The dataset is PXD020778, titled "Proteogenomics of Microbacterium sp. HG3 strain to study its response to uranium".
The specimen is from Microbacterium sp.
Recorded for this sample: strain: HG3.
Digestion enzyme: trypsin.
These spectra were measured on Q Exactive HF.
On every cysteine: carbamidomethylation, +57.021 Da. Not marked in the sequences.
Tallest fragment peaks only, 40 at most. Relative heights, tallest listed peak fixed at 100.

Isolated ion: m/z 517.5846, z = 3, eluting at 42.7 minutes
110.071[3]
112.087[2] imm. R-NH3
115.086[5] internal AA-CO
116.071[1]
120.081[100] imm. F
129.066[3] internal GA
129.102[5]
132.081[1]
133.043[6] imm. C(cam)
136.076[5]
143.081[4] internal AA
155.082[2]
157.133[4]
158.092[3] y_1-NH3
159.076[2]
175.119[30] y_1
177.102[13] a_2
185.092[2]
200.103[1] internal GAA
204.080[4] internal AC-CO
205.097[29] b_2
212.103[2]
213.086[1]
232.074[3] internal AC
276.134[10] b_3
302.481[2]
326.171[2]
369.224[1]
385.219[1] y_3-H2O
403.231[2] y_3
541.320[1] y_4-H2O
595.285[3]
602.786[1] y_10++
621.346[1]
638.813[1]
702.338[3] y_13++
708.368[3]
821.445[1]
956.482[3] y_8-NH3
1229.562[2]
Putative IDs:
1) FGAACAGELDRLDR - good, 90%
Mass error: +0.8 ppm | Cleavages seen: 6 of 13 | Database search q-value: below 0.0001 | Precursor neutral mass: 1549.732 Da | Stretches of unproven order: C5-R11, L12-D13